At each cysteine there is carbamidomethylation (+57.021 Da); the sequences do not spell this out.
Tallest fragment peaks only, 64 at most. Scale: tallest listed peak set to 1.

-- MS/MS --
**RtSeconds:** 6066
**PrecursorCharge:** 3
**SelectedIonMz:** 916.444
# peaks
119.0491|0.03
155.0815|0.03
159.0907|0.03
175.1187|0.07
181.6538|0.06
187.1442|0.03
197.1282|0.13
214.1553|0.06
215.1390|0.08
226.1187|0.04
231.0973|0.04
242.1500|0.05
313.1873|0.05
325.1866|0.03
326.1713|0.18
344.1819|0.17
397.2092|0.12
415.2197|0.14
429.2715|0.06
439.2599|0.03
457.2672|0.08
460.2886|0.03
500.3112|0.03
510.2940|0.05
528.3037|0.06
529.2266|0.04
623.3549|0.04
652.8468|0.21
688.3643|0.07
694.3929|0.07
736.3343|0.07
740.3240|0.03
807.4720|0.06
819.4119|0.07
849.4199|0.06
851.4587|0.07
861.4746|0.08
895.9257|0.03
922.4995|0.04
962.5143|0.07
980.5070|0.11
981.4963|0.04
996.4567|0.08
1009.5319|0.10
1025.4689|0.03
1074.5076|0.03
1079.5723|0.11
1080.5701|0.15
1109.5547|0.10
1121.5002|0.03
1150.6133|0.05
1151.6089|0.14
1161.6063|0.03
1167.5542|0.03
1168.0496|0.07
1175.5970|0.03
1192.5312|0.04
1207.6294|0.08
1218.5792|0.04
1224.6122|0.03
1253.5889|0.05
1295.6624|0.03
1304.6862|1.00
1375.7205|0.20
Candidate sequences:
1) QLATWVEEHQDCVAASDLAYTLAR 99%
PTMs: only the fixed ones
Formula: C119H183N33O40S
Calculated monoisotopic mass: 2746.3021 Da
Share of listed intensity explained: 24%
From protein: Probable multifunctional mycocerosic acid synthase membrane-associated Mas (mas, I6Y231)
Protein's organism: Mycobacterium tuberculosis
Precursor neutral mass: 2746.310 Da
Order not shown by the fragments: Q1-L2, V6-E8, H9-V13, T21-A23
Labelled peaks: Imm-W at 159.0907, y1 at 175.1187, a2 at 214.1553, b2 at 242.1500, b3 at 313.1873, b4-NH3 at 397.2092, y4 at 460.2886, y5 at 623.3549, y6 at 694.3929, b12-H2O++ at 740.3240, y7 at 807.4720, y16++ at 895.9257, y8 at 922.4995, y9 at 1009.5319, y19++ at 1074.5076, y10 at 1080.5701, y11 at 1151.6089, y20++ at 1167.5542, y20++ isotope at 1168.0496, y22++ at 1253.5889
Likely also present: LTEIAPGAVETEFSLVR, charge 2, m/z 916.49; its peaks: b2 at 215.1390, b3 at 344.1819, b4 at 457.2672, b5 at 528.3037, y7 at 851.4587, y8 at 980.5070, y9 at 1079.5723, y10 at 1150.6133, y11 at 1207.6294, y12 at 1304.6862, y13 at 1375.7205

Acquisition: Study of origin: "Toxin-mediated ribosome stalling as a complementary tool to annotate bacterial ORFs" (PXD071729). The sample was taken from Mycobacterium tuberculosis H37Rv. Cleaved with trypsin. Analysis was carried out on Orbitrap Eclipse.